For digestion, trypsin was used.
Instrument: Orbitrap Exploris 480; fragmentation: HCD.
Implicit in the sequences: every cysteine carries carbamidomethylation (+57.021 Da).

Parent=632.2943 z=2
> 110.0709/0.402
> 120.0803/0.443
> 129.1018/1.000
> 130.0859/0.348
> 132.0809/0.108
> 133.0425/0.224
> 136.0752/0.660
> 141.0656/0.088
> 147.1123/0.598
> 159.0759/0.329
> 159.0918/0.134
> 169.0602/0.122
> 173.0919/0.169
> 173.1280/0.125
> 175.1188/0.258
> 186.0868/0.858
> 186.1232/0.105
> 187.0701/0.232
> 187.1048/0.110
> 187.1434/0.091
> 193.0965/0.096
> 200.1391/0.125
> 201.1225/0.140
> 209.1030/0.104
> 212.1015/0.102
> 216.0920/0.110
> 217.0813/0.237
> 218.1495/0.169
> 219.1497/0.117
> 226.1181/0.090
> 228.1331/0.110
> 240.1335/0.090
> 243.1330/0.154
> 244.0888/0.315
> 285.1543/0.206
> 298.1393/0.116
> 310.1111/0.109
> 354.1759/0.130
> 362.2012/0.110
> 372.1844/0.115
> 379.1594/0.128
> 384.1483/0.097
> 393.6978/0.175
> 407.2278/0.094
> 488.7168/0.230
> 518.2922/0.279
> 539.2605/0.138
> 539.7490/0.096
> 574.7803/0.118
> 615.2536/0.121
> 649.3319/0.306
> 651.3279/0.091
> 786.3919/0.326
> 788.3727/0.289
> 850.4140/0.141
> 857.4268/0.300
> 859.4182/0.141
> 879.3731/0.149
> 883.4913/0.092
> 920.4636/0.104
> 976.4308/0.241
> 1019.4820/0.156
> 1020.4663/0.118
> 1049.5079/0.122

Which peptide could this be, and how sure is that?
- DAGYAHMGVGSAK 0.99

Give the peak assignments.
147.11: y_1, 218.15: y_2, 362.20: y_4, 518.29: y_6, 649.33: y_7, 786.39: y_8, 393.70: y_8^2, 857.43: y_9, 539.26: y_11^2, 574.78: y_12^2, 187.07: b_2, 244.09: b_3, 615.25: b_6, 129.10: y_1-18, 130.09: y_1-17, 200.14: y_2-18, 201.12: y_2-17, 169.06: b_2-18, 159.08: a_2, 110.07: H immonium, 136.08: Y immonium

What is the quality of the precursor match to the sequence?
The calculated m/z equals 632.2930; accordingly, the error equals +2.1 ppm.

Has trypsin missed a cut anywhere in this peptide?
No, none.

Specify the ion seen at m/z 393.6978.
It is y_8^2 at m/z 393.6978: the last 8 residues (HMGVGSAK), charge 2+.